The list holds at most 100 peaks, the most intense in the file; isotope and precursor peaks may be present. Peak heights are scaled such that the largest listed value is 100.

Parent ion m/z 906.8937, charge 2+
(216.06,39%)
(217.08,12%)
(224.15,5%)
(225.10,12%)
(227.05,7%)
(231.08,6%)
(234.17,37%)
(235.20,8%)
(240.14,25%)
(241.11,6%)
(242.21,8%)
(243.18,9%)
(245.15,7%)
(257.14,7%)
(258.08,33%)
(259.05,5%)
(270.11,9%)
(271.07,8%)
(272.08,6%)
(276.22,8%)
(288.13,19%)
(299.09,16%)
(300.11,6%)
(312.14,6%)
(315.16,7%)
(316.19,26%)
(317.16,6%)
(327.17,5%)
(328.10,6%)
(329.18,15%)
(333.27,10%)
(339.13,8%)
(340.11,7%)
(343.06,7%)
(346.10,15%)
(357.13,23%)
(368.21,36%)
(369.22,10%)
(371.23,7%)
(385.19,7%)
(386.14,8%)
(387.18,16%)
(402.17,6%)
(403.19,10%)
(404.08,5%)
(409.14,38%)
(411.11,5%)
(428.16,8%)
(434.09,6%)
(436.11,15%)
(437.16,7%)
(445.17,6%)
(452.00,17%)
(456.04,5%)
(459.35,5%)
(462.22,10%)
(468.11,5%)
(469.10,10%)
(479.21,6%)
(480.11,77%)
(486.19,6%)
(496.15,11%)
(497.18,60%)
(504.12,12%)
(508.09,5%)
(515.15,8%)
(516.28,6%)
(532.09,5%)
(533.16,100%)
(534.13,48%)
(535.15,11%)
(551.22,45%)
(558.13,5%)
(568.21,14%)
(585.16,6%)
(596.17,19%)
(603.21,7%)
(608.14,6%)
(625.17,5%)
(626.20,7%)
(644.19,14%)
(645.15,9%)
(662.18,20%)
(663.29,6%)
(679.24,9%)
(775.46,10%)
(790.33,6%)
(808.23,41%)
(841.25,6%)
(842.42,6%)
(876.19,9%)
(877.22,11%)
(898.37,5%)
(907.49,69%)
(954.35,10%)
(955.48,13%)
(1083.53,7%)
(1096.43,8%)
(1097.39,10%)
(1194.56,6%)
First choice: WESAGADGYTIEPC(+57.02)EK
Confidence: 99%
Modifications: carbamidomethylation on C14
Chemical formula: C78H113N19O29S
Error: +3.1 ppm
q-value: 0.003
Stretches of unproven order: W1-E2, A4-D7, G8-Y9, E15-K16
Peak annotations: y2 at 276.22 | a2 at 288.13 | b2 at 316.19 | b3-H2O at 385.19 | b3 at 403.19 | y3 at 436.11 | b4-H2O at 456.04 | y4-H2O at 515.15 | y4 at 533.16 | y4+i at 534.13 | y5-H2O at 644.19 | y5 at 662.18 | y5+i at 663.29 | y6 at 775.46 | y7 at 876.19 | y9 at 1096.43

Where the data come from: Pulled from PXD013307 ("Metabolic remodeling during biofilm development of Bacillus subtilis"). Taxonomy: Bacillus subtilis subsp. subtilis NCIB 3610 = ATCC 6051 = DSM 10. Conditions of this sample: strain: NCIB 3610; material: pellicle biofilm cells; time: 32 h. Digestion enzyme: trypsin. The peptide ions were fragmented by HCD. Fragment masses are of low resolution, good to about 0.5 m/z.